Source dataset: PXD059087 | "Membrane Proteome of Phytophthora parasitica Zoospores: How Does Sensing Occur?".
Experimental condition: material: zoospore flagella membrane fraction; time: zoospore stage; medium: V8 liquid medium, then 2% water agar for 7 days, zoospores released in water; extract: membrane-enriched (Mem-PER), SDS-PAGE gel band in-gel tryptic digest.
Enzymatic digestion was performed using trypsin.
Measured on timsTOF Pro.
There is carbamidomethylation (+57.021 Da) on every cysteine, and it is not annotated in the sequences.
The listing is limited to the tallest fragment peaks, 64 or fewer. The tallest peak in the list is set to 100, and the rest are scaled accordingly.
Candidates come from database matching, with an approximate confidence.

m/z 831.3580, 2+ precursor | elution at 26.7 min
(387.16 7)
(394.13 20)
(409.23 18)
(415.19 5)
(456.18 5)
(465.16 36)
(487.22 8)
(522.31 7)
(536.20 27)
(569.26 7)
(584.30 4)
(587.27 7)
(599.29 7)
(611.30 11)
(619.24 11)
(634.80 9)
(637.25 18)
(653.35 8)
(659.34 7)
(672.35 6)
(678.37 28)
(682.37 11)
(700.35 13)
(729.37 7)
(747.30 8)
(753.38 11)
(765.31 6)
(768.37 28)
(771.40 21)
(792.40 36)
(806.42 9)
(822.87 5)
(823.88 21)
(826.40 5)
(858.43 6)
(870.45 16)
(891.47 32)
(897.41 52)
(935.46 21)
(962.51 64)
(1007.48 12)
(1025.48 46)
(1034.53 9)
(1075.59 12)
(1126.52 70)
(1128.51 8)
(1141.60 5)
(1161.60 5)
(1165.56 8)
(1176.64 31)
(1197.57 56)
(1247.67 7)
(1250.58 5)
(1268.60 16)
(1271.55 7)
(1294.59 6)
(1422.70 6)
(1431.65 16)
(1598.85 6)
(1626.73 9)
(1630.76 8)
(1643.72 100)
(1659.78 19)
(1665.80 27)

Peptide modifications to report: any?
Yes, specifically deamidation on Q8.

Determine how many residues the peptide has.
It contains 14 residues.

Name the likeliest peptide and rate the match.
1. DDYAATQQ[Deamidated]DMLYAR (prob. 99%)

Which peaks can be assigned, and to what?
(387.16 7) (none)
(394.13 20) (b3)
(409.23 18) (y3)
(415.19 5) (none)
(456.18 5) (none)
(465.16 36) (b4)
(487.22 8) (none)
(522.31 7) (y4)
(536.20 27) (b5)
(569.26 7) (none)
(584.30 4) (none)
(587.27 7) (none)
(599.29 7) (y10(2+))
(611.30 11) (none)
(619.24 11) (b6-H2O)
(634.80 9) (y11(2+))
(637.25 18) (b6)
(653.35 8) (y5)
(659.34 7) (none)
(672.35 6) (none)
(678.37 28) (none)
(682.37 11) (none)
(700.35 13) (none)
(729.37 7) (none)
(747.30 8) (b7-H2O)
(753.38 11) (none)
(765.31 6) (b7)
(768.37 28) (y6)
(771.40 21) (none)
(792.40 36) (none)
(806.42 9) (none)
(822.87 5) (precursor-NH3(2+))
(823.88 21) (none)
(826.40 5) (none)
(858.43 6) (none)
(870.45 16) (none)
(891.47 32) (none)
(897.41 52) (y7)
(935.46 21) (none)
(962.51 64) (none)
(1007.48 12) (y8-H2O)
(1025.48 46) (y8)
(1034.53 9) (none)
(1075.59 12) (none)
(1126.52 70) (y9)
(1128.51 8) (none)
(1141.60 5) (none)
(1161.60 5) (none)
(1165.56 8) (none)
(1176.64 31) (none)
(1197.57 56) (y10)
(1247.67 7) (none)
(1250.58 5) (y11-H2O)
(1268.60 16) (y11)
(1271.55 7) (none)
(1294.59 6) (none)
(1422.70 6) (none)
(1431.65 16) (y12)
(1598.85 6) (none)
(1626.73 9) (none)
(1630.76 8) (none)
(1643.72 100) (none)
(1659.78 19) (none)
(1665.80 27) (none)

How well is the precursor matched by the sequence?
The calculated m/z comes out at 831.3592, for an error of -1.5 ppm.